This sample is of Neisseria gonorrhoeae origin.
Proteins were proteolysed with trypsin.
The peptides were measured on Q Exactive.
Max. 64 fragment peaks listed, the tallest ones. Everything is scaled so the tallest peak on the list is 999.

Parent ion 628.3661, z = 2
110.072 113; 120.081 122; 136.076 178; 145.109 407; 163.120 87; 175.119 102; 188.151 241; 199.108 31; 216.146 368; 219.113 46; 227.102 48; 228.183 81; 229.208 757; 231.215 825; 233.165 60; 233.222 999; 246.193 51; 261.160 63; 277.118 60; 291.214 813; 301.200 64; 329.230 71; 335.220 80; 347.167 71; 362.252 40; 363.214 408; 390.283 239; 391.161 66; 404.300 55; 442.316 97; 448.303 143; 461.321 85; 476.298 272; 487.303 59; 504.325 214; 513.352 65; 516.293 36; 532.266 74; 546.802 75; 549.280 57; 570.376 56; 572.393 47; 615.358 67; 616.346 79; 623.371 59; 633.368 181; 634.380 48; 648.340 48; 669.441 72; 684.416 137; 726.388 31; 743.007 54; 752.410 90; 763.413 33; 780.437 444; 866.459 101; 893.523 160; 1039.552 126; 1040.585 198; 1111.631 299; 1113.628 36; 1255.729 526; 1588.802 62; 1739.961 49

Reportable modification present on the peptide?
Yes, the peptide has an iTRAQ 4-plex tag on the N-terminus and an iTRAQ 4-plex tag on K8.

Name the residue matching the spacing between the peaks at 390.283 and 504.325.
They sit 114.042 apart, and that matches asparagine (N) (residue mass 114.043).

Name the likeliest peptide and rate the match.
  (+144.10)-AFIFENVK(+144.10) (99%)

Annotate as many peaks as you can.
  291.214 y1
  1255.729 precursor
  780.437 y5
  363.214 b2
  145.109 intact tag
  216.146 b1
  476.298 b3
  188.151 a1
  390.283 y2
  504.325 y3
  1040.585 y7
  633.368 y4
  893.523 y6
  448.303 a3
  120.081 imm(F)
  866.459 b6
  752.410 b5
  335.220 a2
  616.346 y4-NH3
  615.358 y4-H2O
  391.161 int(FEN)
  261.160 int(FI)
  277.118 int(FE)
  233.165 int(FI-CO)
  623.371 b4
  487.303 y3-NH3
  763.413 y5-NH3

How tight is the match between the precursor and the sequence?
With a calculated m/z of 628.3681, the error comes to -3.1 ppm.

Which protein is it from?
Cytosine-specific methyltransferase (ngoMIIIM, Q9F658), residues 105 to 112; the same sequence is also encoded elsewhere (other genes: 1).

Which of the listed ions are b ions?
b1, b2, b3, b4, b5 and b6.